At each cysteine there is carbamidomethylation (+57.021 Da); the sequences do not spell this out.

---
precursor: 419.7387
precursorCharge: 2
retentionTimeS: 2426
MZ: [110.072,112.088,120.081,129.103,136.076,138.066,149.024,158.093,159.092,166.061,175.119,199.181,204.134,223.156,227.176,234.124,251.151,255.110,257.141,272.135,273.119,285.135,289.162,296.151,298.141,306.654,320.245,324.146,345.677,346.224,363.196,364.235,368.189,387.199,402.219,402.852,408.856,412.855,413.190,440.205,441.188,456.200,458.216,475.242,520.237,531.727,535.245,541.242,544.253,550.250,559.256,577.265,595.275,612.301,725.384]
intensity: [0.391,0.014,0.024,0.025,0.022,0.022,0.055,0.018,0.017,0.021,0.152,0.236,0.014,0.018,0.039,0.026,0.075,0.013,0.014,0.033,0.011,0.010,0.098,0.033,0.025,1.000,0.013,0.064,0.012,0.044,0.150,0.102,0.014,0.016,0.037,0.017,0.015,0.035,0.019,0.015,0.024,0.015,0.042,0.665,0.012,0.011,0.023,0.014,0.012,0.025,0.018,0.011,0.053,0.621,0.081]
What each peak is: 175.119 is y1 +R, 289.162 is y2 +N, 475.242 is y3 +W, 612.301 is y4 +H, 306.654 is y4++, 725.384 is y5 +L, 363.196 is y5++, 227.176 is b2 +LL, 364.235 is b3 +H, 158.093 is y1-NH3, 272.135 is y2-NH3, 458.216 is y3-NH3, 595.275 is y4-NH3, 298.141 is y4-NH3++, 346.224 is b3-H2O, 199.181 is a2, 223.156 is internal-LH-CO, 251.151 is internal-LH, 296.151 is internal-HW-CO, 324.146 is internal-HW, 110.072 is Imm-H, 112.088 is Imm-R-NH3, 159.092 is Imm-W
Proposed peptide: LLHWNR
P(correct): 0.98
Also possible: nothing close
Chemical formula: C39H59N13O8
Share of listed intensity explained: 87%
Bond coverage: 5 of 5
Protein: Protein sel-1 homolog 1 (SEL1L, Q9UBV2)
Protein positions: 615-620
Precursor neutral mass: 837.463 Da
Residues whose order the peaks leave open: none

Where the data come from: Species sampled: Homo sapiens. Precursors were fragmented using HCD.